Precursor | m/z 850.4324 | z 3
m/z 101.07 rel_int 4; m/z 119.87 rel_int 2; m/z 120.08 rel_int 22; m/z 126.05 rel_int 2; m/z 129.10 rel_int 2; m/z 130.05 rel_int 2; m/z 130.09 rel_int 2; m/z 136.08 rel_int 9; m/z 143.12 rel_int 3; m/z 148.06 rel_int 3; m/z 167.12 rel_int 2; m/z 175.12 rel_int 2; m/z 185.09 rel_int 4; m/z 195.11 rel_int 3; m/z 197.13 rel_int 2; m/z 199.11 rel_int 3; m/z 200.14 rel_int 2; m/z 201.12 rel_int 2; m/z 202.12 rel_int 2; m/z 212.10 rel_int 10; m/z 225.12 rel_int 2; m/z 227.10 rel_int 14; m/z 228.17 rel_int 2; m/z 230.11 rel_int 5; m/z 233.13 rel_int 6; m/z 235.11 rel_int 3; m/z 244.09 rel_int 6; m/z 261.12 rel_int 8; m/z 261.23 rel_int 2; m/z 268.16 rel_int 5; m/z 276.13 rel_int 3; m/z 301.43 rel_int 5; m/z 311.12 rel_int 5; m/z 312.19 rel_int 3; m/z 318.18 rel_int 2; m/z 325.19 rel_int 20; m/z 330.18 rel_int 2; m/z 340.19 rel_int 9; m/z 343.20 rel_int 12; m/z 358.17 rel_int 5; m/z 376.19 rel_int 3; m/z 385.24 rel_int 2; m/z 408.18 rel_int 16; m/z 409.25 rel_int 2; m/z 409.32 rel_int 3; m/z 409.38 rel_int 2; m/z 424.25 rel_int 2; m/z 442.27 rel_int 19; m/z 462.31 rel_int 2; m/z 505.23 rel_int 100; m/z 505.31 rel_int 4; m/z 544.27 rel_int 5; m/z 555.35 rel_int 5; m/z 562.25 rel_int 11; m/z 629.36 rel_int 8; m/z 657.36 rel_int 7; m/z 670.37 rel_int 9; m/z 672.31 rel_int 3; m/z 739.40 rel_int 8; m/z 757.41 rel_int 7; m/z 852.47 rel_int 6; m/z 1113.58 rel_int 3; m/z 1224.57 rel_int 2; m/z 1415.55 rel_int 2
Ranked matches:
  [Carbamidomethyl]-ATLVLDSLQDFQPELFGLPPYE	favoured, 75%
  anything else	outside chance, 25%
Neutral mass: 2548.275 Da
Assignments:
- a1, 101.07
- imm(F), 120.08
- y1-H2O, 130.05
- imm(Y), 136.08
- y1, 148.06
- internal PP-CO, 167.12
- internal PP, 195.11
- internal PE-CO, 199.11
- internal SL, 201.12
- a2, 202.12
- b2-H2O, 212.10
- internal PE, 227.10
- b2, 230.11
- internal PY-CO, 233.13
- internal QD, 244.09
- internal PY, 261.12
- internal GLP, 268.16
- internal FQ, 276.13
- y2, 311.12
- internal LFG, 318.18
- b3-H2O, 325.19
- internal PEL, 340.19
- b3, 343.20
- internal PPY, 358.17
- y3, 408.18
- b4-H2O, 424.25
- b4, 442.27
- y4, 505.23
- internal PELFG, 544.27
- b5, 555.35
- internal PELFGL, 657.36
- b6, 670.37
- b7-H2O, 739.40
- b7, 757.41
- b8-H2O, 852.47
- b10, 1113.58

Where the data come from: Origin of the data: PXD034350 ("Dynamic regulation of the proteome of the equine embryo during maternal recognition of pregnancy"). Material from Equus caballus was analysed. Recorded for this sample: material: embryo (conceptus). Proteolytic enzyme: trypsin. Fragment spectra were generated by HCD and measured on Q Exactive HF.